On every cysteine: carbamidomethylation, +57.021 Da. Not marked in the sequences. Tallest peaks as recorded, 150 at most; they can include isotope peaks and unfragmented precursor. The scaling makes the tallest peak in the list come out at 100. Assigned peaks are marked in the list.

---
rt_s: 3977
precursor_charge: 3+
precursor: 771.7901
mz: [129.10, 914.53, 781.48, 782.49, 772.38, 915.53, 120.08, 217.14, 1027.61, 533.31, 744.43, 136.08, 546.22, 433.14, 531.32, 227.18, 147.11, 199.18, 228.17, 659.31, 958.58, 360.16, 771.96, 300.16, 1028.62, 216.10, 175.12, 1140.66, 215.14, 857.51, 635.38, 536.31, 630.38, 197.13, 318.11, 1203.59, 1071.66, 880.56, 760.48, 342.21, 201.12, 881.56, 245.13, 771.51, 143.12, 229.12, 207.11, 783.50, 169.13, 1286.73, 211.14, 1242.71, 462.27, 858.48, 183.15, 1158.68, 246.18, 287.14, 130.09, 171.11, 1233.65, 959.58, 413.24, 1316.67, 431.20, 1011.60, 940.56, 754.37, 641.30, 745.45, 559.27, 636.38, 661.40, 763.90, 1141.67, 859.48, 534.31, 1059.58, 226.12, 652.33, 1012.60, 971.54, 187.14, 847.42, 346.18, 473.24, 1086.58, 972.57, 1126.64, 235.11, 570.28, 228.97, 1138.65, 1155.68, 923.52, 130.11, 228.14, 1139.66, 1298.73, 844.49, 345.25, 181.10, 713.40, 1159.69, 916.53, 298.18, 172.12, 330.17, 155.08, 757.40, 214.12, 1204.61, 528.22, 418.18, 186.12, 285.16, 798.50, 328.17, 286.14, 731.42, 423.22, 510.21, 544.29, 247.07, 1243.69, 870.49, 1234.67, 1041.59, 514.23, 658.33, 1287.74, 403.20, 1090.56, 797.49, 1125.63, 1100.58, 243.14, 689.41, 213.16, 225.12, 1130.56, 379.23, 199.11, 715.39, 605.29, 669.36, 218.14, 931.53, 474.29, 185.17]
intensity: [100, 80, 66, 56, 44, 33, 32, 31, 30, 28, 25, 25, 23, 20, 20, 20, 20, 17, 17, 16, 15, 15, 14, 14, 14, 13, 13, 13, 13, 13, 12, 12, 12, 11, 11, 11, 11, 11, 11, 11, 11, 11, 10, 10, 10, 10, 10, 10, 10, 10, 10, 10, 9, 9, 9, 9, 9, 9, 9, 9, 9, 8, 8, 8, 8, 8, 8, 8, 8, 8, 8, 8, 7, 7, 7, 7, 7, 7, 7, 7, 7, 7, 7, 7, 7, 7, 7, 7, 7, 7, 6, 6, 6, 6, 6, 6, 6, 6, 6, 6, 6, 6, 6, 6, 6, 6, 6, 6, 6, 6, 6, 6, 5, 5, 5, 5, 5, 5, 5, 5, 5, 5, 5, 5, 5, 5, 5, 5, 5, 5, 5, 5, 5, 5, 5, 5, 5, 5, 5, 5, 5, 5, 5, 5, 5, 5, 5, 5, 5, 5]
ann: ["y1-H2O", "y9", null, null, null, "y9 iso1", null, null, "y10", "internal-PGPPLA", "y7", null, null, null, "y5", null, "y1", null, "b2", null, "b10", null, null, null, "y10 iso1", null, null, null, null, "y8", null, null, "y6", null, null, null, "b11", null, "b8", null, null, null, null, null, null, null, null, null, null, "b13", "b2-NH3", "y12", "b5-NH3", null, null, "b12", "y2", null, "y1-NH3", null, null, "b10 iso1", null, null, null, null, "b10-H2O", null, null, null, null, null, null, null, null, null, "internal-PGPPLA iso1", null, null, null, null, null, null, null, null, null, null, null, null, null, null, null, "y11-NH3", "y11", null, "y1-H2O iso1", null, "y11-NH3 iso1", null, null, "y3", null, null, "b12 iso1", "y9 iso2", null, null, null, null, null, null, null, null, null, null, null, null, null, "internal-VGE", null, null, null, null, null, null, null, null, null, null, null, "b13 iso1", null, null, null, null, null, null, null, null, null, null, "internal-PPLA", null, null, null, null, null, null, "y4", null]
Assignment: VKPGPPLAPTLSQLGLNVGEVVK - 99%
Modifications: none
Molecular formula: C106H181N27O30
Monoisotopic mass: 2312.3468 Da
Precursor error: +0.7 ppm
Explained intensity: 34%
Backbone bonds with an ion: 15 of 22
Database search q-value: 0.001
Neutral mass: 2312.348 Da

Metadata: Conditions of this sample: organism: Metallosphaera javensis; material: whole cells; treatment: none (host monoculture). Proteins were digested with trypsin. How were the spectra acquired? On Orbitrap Exploris 480, using HCD.